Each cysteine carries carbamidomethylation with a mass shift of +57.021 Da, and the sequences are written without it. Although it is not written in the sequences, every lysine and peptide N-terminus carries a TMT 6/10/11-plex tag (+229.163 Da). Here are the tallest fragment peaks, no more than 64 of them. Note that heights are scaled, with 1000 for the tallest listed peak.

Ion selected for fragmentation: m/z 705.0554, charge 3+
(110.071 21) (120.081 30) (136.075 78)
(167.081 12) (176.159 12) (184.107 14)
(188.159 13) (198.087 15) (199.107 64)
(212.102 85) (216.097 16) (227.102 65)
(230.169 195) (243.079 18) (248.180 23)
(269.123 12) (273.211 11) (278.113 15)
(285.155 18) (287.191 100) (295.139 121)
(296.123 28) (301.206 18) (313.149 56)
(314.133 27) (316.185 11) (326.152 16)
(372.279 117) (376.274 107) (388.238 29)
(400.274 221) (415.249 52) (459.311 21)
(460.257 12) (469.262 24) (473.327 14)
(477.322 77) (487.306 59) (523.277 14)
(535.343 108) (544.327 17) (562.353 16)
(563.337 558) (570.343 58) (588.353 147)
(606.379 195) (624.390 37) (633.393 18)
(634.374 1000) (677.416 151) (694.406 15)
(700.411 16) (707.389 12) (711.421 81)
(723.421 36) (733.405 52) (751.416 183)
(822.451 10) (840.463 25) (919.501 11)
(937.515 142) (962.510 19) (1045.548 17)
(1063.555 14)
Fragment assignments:
y1 376.274
y2 477.322
y3 624.390
y4 711.421
y5 840.463
y6 937.515
y6^2+ 469.262
b1 301.206
b2 388.238
b3 487.306
b4 588.353
b5 751.416
b7 962.510
b8 1063.555
y3-H2O 606.379
y5-H2O 822.451
y6-H2O 919.501
y6-H2O^2+ 460.257
b4-H2O 570.343
b5-H2O 733.405
b8-H2O 1045.548
a1 273.211
a3 459.311
a5 723.421
internal PNT-H2O 295.139
internal PES-H2O 296.123
internal PNT 313.149
internal PES 314.133
immonium F 120.081
immonium Y 136.075
cleaved tag 230.169
ID: ASVTYPNTLPESFTK - confident
Precursor error: -3.1 ppm
Explained intensity: 40%
Bonds covered: 13 of 14
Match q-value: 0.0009
Protein match: Negative elongation factor B (Nelfb, Q8C4Y3)
Observed mass: 2112.144 Da

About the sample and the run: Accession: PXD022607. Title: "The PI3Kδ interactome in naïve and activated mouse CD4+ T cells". The sample under study is from Mus musculus. Protein digestion was performed with trypsin. Instrument: Q Exactive Plus, HCD.